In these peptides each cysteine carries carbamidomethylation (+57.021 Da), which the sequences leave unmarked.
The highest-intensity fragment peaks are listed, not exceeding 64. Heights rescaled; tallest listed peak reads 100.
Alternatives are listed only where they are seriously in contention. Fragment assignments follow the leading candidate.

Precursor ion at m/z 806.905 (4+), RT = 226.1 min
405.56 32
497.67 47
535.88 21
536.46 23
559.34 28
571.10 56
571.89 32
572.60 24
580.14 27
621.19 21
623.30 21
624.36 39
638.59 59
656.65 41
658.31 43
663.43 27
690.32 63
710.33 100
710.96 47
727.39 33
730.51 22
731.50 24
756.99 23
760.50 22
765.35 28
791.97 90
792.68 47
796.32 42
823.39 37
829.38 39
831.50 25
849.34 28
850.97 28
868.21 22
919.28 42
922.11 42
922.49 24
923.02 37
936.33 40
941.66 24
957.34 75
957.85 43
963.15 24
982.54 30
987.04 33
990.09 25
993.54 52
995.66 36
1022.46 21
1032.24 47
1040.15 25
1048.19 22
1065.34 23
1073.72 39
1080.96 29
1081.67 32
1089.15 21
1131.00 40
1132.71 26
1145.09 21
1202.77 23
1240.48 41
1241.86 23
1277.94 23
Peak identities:
m/z 535.88: b(9)(2+)
m/z 559.34: a(5)
m/z 623.30: y(5)
m/z 656.65: b(12)(2+)
m/z 710.33: y(6)
m/z 765.35: b(14)(2+)
m/z 823.39: y(7)
m/z 849.34: b(16)-H2O(2+)
m/z 922.11: y(16)(2+)
m/z 936.33: y(8)
m/z 941.66: b(8)
m/z 957.34: y(17)(2+)
m/z 1065.34: y(9)
m/z 1080.96: b(20)(2+)
m/z 1145.09: b(21)(2+)
m/z 1240.48: b(11)
Plausible peptides:
1. [+42.0106]-SITKDQIIEAVAAM[+15.9949]SVMDVVELISAM[+15.9949]EEK (tentative, 50%)
2. [+42.0106]-SITKDQIIEAVAAMSVM[+15.9949]DVVELISAM[+15.9949]EEK (tentative, 45%)
These differ only in where the modification sits.
Neutral mass: 3223.591 Da

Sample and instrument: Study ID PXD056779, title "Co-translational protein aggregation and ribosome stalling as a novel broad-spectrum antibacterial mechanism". Taxon: Escherichia coli. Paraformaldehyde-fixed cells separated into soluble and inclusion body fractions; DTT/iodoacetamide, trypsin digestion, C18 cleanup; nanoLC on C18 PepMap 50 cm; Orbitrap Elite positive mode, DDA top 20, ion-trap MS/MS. Recorded for this sample: material: cells. Protease used: trypsin. Mass spectrometer used: LTQ Orbitrap Elite. Fragment masses are of low resolution, good to about 0.5 m/z.